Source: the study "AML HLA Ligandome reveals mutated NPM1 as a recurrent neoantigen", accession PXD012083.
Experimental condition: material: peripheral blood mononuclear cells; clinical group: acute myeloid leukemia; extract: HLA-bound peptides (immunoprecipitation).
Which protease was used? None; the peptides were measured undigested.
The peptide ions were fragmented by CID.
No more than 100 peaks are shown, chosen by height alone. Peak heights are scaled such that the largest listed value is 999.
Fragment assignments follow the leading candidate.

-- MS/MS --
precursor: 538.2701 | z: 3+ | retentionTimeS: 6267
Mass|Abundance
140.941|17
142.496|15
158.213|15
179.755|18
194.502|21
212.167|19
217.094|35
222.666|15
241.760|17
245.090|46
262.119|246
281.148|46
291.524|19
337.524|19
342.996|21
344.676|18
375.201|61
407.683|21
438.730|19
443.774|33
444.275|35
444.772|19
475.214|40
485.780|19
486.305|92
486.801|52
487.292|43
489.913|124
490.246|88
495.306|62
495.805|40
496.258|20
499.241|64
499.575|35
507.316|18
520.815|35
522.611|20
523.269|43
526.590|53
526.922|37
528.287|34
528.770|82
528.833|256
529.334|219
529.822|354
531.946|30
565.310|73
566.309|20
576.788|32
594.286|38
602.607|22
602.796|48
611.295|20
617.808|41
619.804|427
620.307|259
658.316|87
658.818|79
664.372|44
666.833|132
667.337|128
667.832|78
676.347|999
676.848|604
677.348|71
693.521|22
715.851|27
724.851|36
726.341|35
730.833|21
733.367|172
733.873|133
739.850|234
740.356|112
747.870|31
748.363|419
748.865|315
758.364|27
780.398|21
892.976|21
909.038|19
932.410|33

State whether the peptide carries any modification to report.
The answer is no.

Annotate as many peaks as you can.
{"676.347": "y(11)^2", "676.848": "y(11)^2 M+1", "619.804": "y(10)^2", "748.363": "b(12)^2", "748.865": "b(12)^2 M+1", "620.307": "y(10)^2 M+1", "262.119": "b(2)", "739.850": "b(12)-17^2", "733.367": "y(12)^2", "733.873": "y(12)^2 M+1", "666.833": "b(11)^2", "667.337": "b(11)^2 M+1", "740.356": "b(12)-17^2 M+1", "658.316": "b(11)-17^2", "658.818": "b(11)-17^2 M+1", "667.832": "b(11)^2 M+2", "565.310": "y(4)", "677.348": "y(11)^2 M+2", "375.201": "b(3)", "602.796": "b(10)^2", "281.148": "y(2)", "245.090": "b(2)-17", "664.372": "y(5)", "475.214": "b(8)^2", "594.286": "b(10)-17^2", "724.851": "y(12)-17^2", "932.410": "b(8)-17", "611.295": "y(10)-17^2", "566.309": "y(4) M+1"}

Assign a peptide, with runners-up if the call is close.
FNLSKEDDVRQYV
How sure: 99%

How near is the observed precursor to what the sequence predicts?
-0.5 ppm, based on a calculated m/z of 538.2704.

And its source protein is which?
Small ribosomal subunit protein eS6 (RPS6, P62753), residues 145 to 157.

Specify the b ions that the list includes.
b2, b3, b8, b10, b11 and b12.

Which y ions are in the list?
y2, y4, y5, y10, y11 and y12.